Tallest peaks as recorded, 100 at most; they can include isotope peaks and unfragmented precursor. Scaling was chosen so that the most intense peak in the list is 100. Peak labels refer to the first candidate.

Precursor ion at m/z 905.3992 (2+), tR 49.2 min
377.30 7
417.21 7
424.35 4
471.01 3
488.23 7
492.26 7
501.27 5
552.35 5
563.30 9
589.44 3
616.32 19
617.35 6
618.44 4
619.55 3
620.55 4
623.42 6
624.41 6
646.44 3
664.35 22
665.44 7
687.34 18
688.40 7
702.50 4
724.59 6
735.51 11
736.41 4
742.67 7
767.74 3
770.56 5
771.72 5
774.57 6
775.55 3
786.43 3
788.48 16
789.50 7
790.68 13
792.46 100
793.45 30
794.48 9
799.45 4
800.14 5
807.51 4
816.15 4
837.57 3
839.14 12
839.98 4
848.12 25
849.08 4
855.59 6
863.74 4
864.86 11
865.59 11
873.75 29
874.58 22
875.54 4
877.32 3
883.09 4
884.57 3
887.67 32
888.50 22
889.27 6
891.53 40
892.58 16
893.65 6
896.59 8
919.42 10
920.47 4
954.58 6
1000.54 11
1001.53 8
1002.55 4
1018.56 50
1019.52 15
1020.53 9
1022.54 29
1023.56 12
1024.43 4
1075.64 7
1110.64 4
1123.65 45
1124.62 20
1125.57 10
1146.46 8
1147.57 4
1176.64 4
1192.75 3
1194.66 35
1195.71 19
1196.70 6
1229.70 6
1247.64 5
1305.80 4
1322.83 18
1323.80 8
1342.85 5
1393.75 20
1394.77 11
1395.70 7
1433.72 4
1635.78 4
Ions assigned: 377.30 = y3, 492.26 = y4, 563.30 = y5, 664.35 = y6, 735.51 = y7, 792.46 = y8, 891.53 = y9, 1022.54 = y10, 1123.65 = y11, 1194.66 = y12, 1322.83 = y13, 1393.75 = y14, 799.45 = y16^2, 848.12 = y17^2, 417.21 = b4, 488.23 = b5, 616.32 = b6, 687.34 = b7, 788.48 = b8, 919.42 = b9, 1018.56 = b10, 1075.64 = b11, 1247.64 = b13, 1433.72 = b15, 1635.78 = b17, 646.44 = y6-H2O, 1176.64 = y12-H2O, 790.68 = y16-H2O^2, 839.14 = y17-H2O^2, 1000.54 = b10-H2O, 1229.70 = b13-H2O, 896.59 = p-H2O^2, 617.35 = b6+i, 665.44 = y6+i, 688.40 = b7+i, 736.41 = y7+i, 789.50 = b8+i, 793.45 = y8+i, 892.58 = y9+i, 920.47 = b9+i, 1019.52 = b10+i, 1023.56 = y10+i, 1124.62 = y11+i, 1195.71 = y12+i, 1323.80 = y13+i, 1394.77 = y14+i
Top candidate: DPGM[+15.9949]AQATMVGATADAMR (prob. 98%)
PTMs: oxidation on M4
Theoretical neutral mass: 1808.7855 Da
Precursor mass error: -0.9 ppm
Explained intensity: 67%
Bonds covered: 15 of 17
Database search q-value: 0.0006
Species: Butyrivibrio fibrisolvens

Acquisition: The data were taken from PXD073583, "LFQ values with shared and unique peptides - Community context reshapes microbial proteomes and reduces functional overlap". Sample conditions: medium: YCFA medium. The digesting enzyme was trypsin. Tandem mass spectra were obtained by CID. Expect fragment mass errors of up to 0.5 m/z.